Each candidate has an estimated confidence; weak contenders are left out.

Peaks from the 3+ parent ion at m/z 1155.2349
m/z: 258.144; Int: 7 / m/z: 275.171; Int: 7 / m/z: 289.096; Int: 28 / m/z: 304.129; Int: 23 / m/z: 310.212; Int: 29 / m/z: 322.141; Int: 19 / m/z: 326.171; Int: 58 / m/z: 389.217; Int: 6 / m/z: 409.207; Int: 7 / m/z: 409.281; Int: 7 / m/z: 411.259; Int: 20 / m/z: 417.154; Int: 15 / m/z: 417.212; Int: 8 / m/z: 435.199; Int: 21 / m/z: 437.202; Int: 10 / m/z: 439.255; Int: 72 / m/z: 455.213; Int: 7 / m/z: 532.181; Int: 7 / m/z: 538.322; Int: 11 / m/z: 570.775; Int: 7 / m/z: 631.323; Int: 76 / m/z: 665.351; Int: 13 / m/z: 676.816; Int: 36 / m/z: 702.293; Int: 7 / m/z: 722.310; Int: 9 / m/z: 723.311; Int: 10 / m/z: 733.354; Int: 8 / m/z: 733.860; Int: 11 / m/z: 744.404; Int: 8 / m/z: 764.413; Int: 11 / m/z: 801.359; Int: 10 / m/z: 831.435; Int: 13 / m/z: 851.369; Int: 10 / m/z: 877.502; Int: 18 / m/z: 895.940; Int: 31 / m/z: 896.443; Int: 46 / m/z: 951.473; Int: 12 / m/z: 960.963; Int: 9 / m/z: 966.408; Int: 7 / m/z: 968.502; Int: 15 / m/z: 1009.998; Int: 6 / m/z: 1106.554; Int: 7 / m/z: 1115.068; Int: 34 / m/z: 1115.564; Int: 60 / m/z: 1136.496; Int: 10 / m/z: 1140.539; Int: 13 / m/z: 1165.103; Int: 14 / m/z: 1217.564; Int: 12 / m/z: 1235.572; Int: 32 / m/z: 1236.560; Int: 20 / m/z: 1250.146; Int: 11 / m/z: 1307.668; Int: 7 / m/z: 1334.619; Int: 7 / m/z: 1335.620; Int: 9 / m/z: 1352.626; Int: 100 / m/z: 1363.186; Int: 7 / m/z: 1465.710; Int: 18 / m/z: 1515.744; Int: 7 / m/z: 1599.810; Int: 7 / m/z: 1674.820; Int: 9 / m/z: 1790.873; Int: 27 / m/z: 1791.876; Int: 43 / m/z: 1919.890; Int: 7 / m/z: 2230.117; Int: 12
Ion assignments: 275.171: y2, 435.199: y3, 631.323: y5, 744.404: y6, 831.435: y7, 968.502: y8, 1140.539: y10, 570.775: y10(2+), 1352.626: y12, 676.816: y12(2+), 1465.710: y13, 733.354: y13(2+), 1790.873: y16, 895.940: y16(2+), 1919.890: y17, 1009.998: y18(2+), 1115.068: y20(2+), 322.141: b3, 723.311: b6, 851.369: b7, 966.408: b8, 1136.496: b10, 1235.572: b11, 258.144: y2-17, 951.473: y8-17, 1334.619: y12-18, 1335.620: y12-17, 1106.554: y20-17(2+), 304.129: b3-18, 417.212: b4-18, 1217.564: b11-18, 289.096: int. C(cam)Q, 310.212: int. IVP, 326.171: int. VEP, 409.281: int. VPIV, 417.154: int. C(cam)QQ, 439.255: int. PIVE, 455.213: int. VEPE, 532.181: int. C(cam)QQN(deam), 665.351: int. PIVEPE, 733.860: y13(2+)+i, 896.443: y16(2+)+i, 1115.564: y20(2+)+i, 1791.876: y16+i
Best candidate: YASIC(cam)QQN(deam)GIVPIVEPEVIPDGDHSLPVC(cam)QK
Estimated probability: 0.85
Alternative assignments: anything else (0.15)
Modified residues: carbamidomethylation on C5, deamidation on N8 and carbamidomethylation on C29
Theoretical neutral mass: 3462.6799 Da
Cleavages seen: 18 of 30
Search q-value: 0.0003
Protein: Fructose-bisphosphate aldolase (TRIADDRAFT_38271, B3S803)
Location: 171-201
Residues the ladder does not order: Y1-S3, I4-Q6, G9-I10, P12-I13, P16-V18, P20-D21, G22-D23, P27-V28, Q30-K31

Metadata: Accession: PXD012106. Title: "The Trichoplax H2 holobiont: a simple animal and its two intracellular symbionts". Taxonomy: Trichoplax sp. H2. The digestion used trypsin. MS/MS on Q Exactive, fragmentation by HCD.